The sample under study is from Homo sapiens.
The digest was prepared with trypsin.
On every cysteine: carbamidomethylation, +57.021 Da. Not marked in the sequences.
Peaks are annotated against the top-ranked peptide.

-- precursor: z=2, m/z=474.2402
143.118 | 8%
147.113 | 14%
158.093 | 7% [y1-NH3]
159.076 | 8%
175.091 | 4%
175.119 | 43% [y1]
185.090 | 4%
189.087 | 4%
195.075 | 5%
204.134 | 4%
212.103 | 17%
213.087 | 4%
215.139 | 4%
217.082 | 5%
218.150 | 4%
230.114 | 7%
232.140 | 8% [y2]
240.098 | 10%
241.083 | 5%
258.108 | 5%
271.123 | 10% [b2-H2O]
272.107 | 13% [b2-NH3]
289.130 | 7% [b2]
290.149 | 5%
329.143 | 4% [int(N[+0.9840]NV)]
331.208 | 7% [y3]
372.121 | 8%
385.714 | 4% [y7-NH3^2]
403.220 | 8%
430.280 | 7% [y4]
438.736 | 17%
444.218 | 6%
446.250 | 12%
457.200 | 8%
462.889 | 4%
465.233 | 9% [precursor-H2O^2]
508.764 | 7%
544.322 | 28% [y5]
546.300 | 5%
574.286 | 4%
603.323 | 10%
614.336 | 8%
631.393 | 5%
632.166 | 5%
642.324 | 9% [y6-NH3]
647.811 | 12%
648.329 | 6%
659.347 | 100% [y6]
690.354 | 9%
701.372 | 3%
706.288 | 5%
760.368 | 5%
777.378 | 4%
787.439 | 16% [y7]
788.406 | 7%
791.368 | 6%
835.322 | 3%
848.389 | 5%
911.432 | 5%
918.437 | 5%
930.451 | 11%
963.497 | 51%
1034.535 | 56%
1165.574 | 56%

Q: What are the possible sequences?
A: {"CKN[+0.9840]NVVGR": "almost certain, 98%"}

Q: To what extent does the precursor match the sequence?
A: We calculate m/z 474.2400, so the error is +0.4 ppm.

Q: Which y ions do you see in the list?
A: y1, y2, y3, y4, y5, y6 and y7.